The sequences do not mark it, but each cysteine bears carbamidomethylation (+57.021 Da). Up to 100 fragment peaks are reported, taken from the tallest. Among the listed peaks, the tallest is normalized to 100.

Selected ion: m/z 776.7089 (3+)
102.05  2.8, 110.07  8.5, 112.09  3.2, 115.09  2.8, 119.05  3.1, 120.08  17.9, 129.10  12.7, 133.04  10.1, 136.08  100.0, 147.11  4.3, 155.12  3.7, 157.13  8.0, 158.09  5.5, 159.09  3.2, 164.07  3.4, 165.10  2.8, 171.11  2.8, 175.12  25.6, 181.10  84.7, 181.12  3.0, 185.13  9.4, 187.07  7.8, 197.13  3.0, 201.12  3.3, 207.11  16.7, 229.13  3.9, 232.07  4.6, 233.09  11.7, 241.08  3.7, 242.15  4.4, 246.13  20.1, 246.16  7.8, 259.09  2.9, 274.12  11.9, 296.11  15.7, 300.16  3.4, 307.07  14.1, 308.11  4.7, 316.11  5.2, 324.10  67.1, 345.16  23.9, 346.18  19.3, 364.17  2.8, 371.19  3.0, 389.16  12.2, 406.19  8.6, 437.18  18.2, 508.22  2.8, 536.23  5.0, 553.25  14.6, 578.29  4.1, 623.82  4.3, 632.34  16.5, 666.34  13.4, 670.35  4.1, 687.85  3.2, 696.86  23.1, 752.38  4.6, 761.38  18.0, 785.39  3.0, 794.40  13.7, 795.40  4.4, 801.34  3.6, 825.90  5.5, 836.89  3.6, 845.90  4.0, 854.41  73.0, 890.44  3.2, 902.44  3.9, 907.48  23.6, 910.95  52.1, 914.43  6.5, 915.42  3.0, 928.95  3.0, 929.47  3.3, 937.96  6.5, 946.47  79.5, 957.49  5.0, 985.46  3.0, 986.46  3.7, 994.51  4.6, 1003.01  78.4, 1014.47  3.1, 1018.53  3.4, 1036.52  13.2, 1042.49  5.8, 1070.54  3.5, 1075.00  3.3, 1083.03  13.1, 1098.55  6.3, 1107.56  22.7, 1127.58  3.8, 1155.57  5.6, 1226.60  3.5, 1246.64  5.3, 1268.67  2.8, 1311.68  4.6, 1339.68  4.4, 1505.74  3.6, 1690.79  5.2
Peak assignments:
* 102.05 = imm E
* 112.09 = imm R-NH3
* 120.08 = imm F
* 133.04 = imm C(cam)
* 136.08 = imm Y
* 157.13 = int(LA-CO)
* 158.09 = y(1)-NH3
* 171.11 = int(LG)
* 175.12 = y(1)
* 185.13 = int(LA)
* 187.07 = int(GE)
* 229.13 = y(2)-NH3
* 232.07 = int(CA)
* 241.08 = int(EE-H2O)
* 242.15 = int(LQ)
* 246.13 = int(CL-CO)
* 246.16 = y(2)
* 259.09 = int(EE)
* 274.12 = int(CL)
* 296.11 = a(2)
* 300.16 = int(LGE)
* 308.11 = int(FC)
* 316.11 = int(GEE)
* 324.10 = b(2)
* 345.16 = int(CLA)
* 371.19 = int(ELQ)
* 389.16 = y(3)-NH3
* 406.19 = y(3)
* 437.18 = b(3)
* 508.22 = b(4)
* 536.23 = y(4)-NH3
* 553.25 = y(4)
* 623.82 = y(10)-NH3^2+
* 632.34 = y(10)^2+
* 666.34 = y(5)
* 687.85 = y(11)-H2O^2+
* 696.86 = y(11)^2+
* 752.38 = y(12)-H2O^2+
* 761.38 = y(12)^2+
* 794.40 = y(6)
* 825.90 = y(13)^2+
* 845.90 = y(14)-NH3^2+
* 854.41 = y(14)^2+
* 902.44 = y(15)-NH3^2+
* 907.48 = y(7)
* 910.95 = y(15)^2+
* 937.96 = y(16)-NH3^2+
* 946.47 = y(16)^2+
* 994.51 = y(17)-NH3^2+
* 1003.01 = y(17)^2+
* 1036.52 = y(8)
* 1083.03 = y(18)^2+
* 1107.56 = y(9)
* 1246.64 = y(10)-NH3
* 1690.79 = y(14)-NH3
ID: YCLALGEEERAELQLFCAR [99%]
Mods: only the fixed ones; Molecular formula: C100H158N28O32S2; Precursor error: +0.4 ppm; Bond coverage: 18 of 18

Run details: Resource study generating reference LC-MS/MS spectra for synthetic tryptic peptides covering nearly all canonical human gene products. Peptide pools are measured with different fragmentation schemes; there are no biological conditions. Sample conditions: run type: standard. Fragmentation type: HCD. The sample consists of synthetic peptides.